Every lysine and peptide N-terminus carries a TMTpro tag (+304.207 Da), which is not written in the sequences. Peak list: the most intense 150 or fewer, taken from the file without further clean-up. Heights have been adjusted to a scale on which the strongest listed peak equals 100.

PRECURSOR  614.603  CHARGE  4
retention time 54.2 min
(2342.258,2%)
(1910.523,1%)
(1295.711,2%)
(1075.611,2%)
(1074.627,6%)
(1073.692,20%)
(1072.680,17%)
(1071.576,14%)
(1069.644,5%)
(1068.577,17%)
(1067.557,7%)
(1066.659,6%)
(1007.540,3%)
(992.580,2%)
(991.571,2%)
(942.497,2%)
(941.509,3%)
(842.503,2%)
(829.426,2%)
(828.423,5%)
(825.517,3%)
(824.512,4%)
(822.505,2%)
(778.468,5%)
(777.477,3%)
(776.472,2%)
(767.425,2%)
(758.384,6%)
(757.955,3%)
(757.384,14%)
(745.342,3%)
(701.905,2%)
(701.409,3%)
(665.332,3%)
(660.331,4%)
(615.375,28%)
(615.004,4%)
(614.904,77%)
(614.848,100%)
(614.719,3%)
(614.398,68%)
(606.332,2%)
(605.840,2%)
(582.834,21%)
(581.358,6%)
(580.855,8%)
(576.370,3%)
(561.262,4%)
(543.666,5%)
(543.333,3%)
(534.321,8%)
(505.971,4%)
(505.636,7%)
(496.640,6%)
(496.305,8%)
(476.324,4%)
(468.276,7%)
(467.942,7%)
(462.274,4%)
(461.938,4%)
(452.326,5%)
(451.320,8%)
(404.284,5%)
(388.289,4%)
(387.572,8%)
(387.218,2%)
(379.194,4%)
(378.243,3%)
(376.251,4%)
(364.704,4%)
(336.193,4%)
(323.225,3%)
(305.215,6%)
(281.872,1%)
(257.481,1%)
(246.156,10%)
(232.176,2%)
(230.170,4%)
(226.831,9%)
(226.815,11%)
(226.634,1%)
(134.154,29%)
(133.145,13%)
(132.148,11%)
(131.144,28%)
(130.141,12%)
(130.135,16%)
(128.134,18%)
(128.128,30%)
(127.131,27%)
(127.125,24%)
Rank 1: ASAHGKPSGILAPVEADAR (confidence 0.99)
Mods: only the fixed ones
Elemental formula: C95[13C]14H181N27[15N]4O32
Cleavages seen: 12 of 18
Fragment annotation: 127.125 = reporter; 127.131 = reporter; 128.128 = reporter; 128.134 = reporter; 130.135 = reporter; 130.141 = reporter; 131.144 = reporter; 132.148 = reporter; 133.145 = reporter; 134.154 = reporter; 246.156 = y2; 305.215 = cleaved tag; 336.193 = b4²⁺; 364.704 = b5²⁺; 376.251 = b1; 379.194 = y7²⁺; 387.572 = b6³⁺; 467.942 = b9³⁺; 468.276 = b9³⁺ M+1; 505.636 = b10³⁺; 505.971 = b10³⁺ M+1; 534.321 = b3; 543.333 = b11³⁺; 543.666 = b11³⁺ M+1; 561.262 = y5; 580.855 = b6²⁺; 581.358 = b6²⁺ M+1; 660.331 = y6; 701.409 = b9²⁺; 701.905 = b9²⁺ M+1; 757.384 = y7; 757.955 = b10²⁺; 758.384 = y7 M+1; 828.423 = y8; 829.426 = y8 M+1; 941.509 = y9

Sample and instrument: Peptides were produced with trypsin as the protease. Run on Orbitrap Fusion Lumos.